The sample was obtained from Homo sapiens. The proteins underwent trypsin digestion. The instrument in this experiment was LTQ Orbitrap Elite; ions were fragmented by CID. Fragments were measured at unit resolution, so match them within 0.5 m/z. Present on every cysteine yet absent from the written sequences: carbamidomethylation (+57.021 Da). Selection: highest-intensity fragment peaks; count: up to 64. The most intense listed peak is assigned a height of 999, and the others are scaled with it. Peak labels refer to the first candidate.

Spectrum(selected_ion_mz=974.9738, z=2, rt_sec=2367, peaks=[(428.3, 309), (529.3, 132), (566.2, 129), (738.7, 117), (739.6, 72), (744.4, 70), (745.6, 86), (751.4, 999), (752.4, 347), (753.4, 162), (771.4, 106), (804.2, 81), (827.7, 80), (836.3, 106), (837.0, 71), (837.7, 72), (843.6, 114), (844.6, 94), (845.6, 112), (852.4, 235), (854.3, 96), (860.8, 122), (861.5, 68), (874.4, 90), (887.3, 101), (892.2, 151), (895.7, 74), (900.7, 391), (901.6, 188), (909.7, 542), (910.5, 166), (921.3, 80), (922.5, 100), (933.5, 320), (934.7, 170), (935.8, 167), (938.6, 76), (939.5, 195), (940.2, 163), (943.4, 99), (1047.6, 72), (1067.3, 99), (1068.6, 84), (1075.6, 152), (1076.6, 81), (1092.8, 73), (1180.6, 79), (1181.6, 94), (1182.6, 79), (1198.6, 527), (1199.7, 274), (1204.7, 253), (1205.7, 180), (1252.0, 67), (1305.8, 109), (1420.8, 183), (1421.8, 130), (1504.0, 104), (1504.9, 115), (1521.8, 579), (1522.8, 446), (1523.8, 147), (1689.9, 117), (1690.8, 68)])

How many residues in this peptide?
The peptide is 17 residues long.

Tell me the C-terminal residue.
L/I = leucine or isoleucine.

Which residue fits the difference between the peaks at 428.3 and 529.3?
The interval measures 101.0 and matches threonine (T), residue mass 101.0.

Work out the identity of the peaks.
y4 = 428.3, y5 = 529.3, b4 = 566.2, b6 = 751.4, b6 M+1 = 752.4, b15²⁺ = 845.6, y8 = 874.4, b16-H2O²⁺ = 900.7, b16²⁺ = 909.7, b8-H2O = 943.4, a9 = 1047.6, b9 = 1075.6, b9 M+1 = 1076.6, y11-H2O = 1180.6, y11-NH3 = 1181.6, y11-NH3 M+1 = 1182.6, y11 = 1198.6, y11 M+1 = 1199.7, b10 = 1204.7, b10 M+1 = 1205.7, b11 = 1305.8, b12 = 1420.8, b12 M+1 = 1421.8, b13 = 1521.8, b13 M+1 = 1522.8, b15 = 1689.9, b15 M+1 = 1690.8

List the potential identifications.
FRFDGQPINETDTPAQL (high, 99%)

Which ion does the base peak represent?
It is b6 at m/z 751.4: the first 6 residues (FRFDGQ), charge 1+.

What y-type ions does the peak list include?
y4, y5, y8 and y11.